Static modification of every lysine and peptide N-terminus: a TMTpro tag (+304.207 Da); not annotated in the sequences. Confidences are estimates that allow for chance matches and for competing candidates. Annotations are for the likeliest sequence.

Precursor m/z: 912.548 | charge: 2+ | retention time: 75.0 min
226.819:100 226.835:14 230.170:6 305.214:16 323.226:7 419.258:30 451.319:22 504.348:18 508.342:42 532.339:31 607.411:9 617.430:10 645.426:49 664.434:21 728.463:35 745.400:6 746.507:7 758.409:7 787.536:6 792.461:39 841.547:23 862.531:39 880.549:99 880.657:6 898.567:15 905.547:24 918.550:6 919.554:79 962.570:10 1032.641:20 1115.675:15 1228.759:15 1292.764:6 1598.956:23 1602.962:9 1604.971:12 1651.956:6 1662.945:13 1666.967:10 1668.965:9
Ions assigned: 880.549 -> precursor-CH4SO^2, 919.554 -> y7, 645.426 -> b3, 508.342 -> y2, 862.531 -> y6, 792.461 -> b4, 728.463 -> b4-CH4SO, 532.339 -> b2, 419.258 -> b1, 905.547 -> b5, 841.547 -> b5-CH4SO, 451.319 -> y1, 664.434 -> y4, 1032.641 -> y8, 504.348 -> a2, 305.214 -> cleaved tag, 1228.759 -> y10-CH4SO, 1115.675 -> y9-CH4SO, 898.567 -> b6-CH4SO, 962.570 -> b6, 617.430 -> a3, 607.411 -> y3, 1292.764 -> y10
Best match: NILM(ox)IGPTGVGK
Reliability: 0.99
Chemical formula: C69[13C]14H144N16[15N]4O22S
Share of listed intensity explained: 73%
Bonds covered: 10 of 11
Residues the ladder does not order: P7-T8

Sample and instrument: Proteolysis: trypsin. Instrument | Orbitrap Fusion Lumos.